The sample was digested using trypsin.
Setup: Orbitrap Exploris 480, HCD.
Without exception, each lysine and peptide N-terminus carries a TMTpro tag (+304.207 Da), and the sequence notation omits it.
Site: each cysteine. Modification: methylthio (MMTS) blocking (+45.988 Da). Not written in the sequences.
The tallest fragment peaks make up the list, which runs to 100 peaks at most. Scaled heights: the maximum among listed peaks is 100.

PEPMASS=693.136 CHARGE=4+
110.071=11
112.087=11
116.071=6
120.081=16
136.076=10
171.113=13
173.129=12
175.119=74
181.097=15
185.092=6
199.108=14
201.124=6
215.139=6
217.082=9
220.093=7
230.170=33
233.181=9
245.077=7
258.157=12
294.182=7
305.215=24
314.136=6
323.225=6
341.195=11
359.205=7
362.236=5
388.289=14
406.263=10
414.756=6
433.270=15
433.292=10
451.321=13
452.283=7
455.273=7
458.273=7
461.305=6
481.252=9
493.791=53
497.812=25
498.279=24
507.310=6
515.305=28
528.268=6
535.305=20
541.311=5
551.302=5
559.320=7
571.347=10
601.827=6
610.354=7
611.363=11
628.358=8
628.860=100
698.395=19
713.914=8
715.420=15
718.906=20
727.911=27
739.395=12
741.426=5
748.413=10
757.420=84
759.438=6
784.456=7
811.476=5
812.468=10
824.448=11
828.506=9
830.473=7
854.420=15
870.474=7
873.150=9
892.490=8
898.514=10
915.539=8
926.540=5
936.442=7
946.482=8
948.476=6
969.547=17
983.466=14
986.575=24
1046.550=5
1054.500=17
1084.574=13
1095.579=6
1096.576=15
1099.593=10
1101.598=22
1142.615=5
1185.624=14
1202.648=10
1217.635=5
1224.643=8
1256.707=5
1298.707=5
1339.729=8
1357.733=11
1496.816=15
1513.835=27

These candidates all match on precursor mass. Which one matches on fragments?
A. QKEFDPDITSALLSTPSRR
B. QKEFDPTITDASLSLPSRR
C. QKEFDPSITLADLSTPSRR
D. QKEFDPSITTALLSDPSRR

QKEFDPTITDASLSLPSRR (B). How many b and y ions match? 11 for A, 25 for B, 11 for C and 11 for D.

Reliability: very strong
Matched peaks:
ion	m/z
y1	175.119
y4	515.305
y4^2	258.157
y6	715.420
y7	828.506
y7^2	414.756
y8	915.539
y8^2	458.273
y9	986.575
y9^2	493.791
y10	1101.598
y10^2	551.302
y11	1202.648
y11^2	601.827
y14	1513.835
y14^2	757.420
b1	433.270
b2^2	433.292
b3^2	497.812
b4^2	571.347
b5	1256.707
b5^2	628.860
b7^2	727.911
b8^2	784.456
b10^2	892.490
y4-NH3	498.279
y5-NH3	611.363
y6-NH3	698.395
y7-NH3	811.476
y8-NH3	898.514
y9-NH3	969.547
y10-NH3	1084.574
y11-NH3	1185.624
y12-NH3	1298.707
y14-NH3	1496.816
y14-H2O^2	748.413
b7-H2O^2	718.906
int(PT-CO)	171.113
int(SL-CO)	173.129
int(PT-H2O)	181.097
int(PS)	185.092
int(PT)	199.108
int(SL)	201.124
int(TI)	215.139
int(TD)	217.082
int(DPT)	314.136
int(PSR)	341.195
int(PTITD)	528.268
int(KEFD)	824.448
immonium R-NH3	112.087
immonium F	120.081
tag ion	305.215